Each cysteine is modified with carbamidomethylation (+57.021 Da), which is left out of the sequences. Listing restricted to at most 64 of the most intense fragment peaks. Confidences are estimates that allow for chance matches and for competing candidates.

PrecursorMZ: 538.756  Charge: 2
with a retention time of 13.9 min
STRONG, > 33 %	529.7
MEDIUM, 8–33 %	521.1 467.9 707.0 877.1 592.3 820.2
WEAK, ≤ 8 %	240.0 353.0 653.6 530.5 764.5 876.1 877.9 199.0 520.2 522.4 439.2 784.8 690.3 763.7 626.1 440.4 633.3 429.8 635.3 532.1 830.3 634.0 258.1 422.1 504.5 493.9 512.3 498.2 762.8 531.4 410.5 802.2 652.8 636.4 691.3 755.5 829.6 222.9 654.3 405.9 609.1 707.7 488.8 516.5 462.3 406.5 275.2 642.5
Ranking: {"QQLDADMQK": "firm"}
Modifications: none
Calculated mass: 1075.4968 Da
Matched intensity: 58%
Backbone bonds with an ion: 4 of 8
Taxon: Trichococcus patagoniensis
Neutral mass: 1075.497 Da
Peaks accounted for: 529.7 (precursor-18^2) | 521.1 (y4) | 707.0 (y6) | 592.3 (y5) | 820.2 (y7) | 240.0 (b2-17) | 353.0 (b3-17) | 690.3 (y6-17) | 691.3 (y6-17 M+1)

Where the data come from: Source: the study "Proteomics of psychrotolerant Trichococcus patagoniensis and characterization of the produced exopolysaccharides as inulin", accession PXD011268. The biological material was derived from Trichococcus patagoniensis. The sample: strain: DSM 18806T; material: cells; treatment: growth at 30 °C; extract: French press lysate, in-gel tryptic digest; fraction: gel slice b. Proteolysis was carried out with trypsin. Tandem mass spectra were obtained on LTQ Orbitrap by means of CID fragmentation. Fragment masses are of low resolution, good to about 0.5 m/z.